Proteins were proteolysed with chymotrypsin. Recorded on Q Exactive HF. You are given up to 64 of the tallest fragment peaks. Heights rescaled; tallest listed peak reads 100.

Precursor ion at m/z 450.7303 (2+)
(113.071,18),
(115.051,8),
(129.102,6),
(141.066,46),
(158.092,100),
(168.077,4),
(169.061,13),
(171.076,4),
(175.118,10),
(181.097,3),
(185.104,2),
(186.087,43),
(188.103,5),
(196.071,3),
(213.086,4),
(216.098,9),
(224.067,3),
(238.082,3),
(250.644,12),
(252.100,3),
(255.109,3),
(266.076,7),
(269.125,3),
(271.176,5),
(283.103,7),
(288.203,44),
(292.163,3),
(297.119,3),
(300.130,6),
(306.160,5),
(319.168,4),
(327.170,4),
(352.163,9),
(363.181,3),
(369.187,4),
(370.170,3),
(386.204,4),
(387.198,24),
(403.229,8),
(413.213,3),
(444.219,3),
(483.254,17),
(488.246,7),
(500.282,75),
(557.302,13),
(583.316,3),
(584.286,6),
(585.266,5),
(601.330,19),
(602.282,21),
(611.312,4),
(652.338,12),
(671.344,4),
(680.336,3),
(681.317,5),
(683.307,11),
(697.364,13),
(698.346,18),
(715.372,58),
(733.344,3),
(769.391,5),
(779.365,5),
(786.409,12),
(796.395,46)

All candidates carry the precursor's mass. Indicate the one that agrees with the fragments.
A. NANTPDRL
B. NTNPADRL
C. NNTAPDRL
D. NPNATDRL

Option A: NANTPDRL. Count of matched b and y ions: 9 for A, 4 for B, 5 for C and 3 for D.

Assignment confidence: 99%
Peak identities:
* 158.092 = a2
* 168.077 = b2-H2O
* 169.061 = b2-NH3
* 186.087 = b2
* 188.103 = internal NT-CO
* 213.086 = internal PD
* 216.098 = internal NT
* 250.644 = y4++
* 271.176 = y2-NH3
* 283.103 = b3-NH3
* 288.203 = y2
* 292.163 = y5-H2O++
* 300.130 = b3
* 369.187 = internal PDR
* 386.204 = y3-NH3
* 403.229 = y3
* 483.254 = y4-NH3
* 500.282 = y4
* 583.316 = y5-H2O
* 601.330 = y5
* 697.364 = y6-H2O
* 698.346 = y6-NH3
* 715.372 = y6
* 786.409 = y7